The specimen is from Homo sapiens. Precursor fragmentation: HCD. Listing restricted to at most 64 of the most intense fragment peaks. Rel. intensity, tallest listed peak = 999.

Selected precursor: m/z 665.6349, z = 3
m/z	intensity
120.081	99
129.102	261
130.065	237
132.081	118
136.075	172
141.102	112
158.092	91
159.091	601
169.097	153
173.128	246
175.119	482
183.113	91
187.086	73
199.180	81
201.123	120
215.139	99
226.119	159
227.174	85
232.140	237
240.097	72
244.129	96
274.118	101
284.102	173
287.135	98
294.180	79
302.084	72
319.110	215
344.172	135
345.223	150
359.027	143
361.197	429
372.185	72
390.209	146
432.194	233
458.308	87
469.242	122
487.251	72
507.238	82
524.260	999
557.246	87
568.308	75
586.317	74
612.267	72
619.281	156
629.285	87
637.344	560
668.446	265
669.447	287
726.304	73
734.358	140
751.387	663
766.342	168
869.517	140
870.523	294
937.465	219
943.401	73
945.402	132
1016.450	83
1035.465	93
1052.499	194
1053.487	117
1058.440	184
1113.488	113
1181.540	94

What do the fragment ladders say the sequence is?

Converting the precursor at m/z 665.6349 (3+) to neutral mass gives 1993.883 Da.

Start at 19.018 (water plus a proton) and follow the y series from the C-terminus:
y1 175.119: +156.101 = R
y2 361.197: +186.078 = W
y3 524.260: +163.063 = Y
y4 637.344: +113.084 = L/I
y5 751.387: +114.043 = N
y6 937.465: +186.078 = W
y7 1052.499: +115.034 = D
y8 1181.540: +129.041 = E
Delta mass, final y ion to intact peptide (MH+): 813.35 = an unresolved gap

b ions read from the N-terminal end; the starting point is a proton (1.007):
b2 244.129: +243.122 = a gap (could be D + K, or R + S, in either order)
b3 372.185: +128.056 = Q
b5 629.285: +257.100 = a gap (could be A + W, or C(+57.02) + P, or E + Q, in either order)
b? 943.401: +314.116 = an unresolved gap
b? 1058.440: +115.039 = D

b 629.285 plus y 1181.540 differs from the neutral mass plus two protons by 185.07 = a gap (could be A + N, or G + Q, in either order)

Partial sequence: [gap 243.122]Q[gap 257.100][gap 185.07]EDWNLYWR. Each L may be isoleucine.

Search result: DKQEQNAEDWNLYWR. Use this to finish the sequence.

DK accounts for the 243.122 gap (calc. 243.122).
EQ accounts for the 257.100 gap (calc. 257.101).
NA accounts for the 185.07 gap (calc. 185.080).
The peptide's calculated mass is 1993.892 Da.

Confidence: 0.98
Fragment assignments: imm(Y) at 136.075, y1-17 at 158.092, imm(W) at 159.091, y1 at 175.119, b2-18 at 226.119, b2 at 244.129, y2-17 at 344.172, y2 at 361.197, b3 at 372.185, y6(2+) at 469.242, y3-17 at 507.238, y3 at 524.260, b5-17 at 612.267, b5 at 629.285, y4 at 637.344, b6-17 at 726.304, y5-17 at 734.358, y5 at 751.387, y6 at 937.465, b8 at 943.401, y7-17 at 1035.465, y7 at 1052.499, b9 at 1058.440, y8 at 1181.540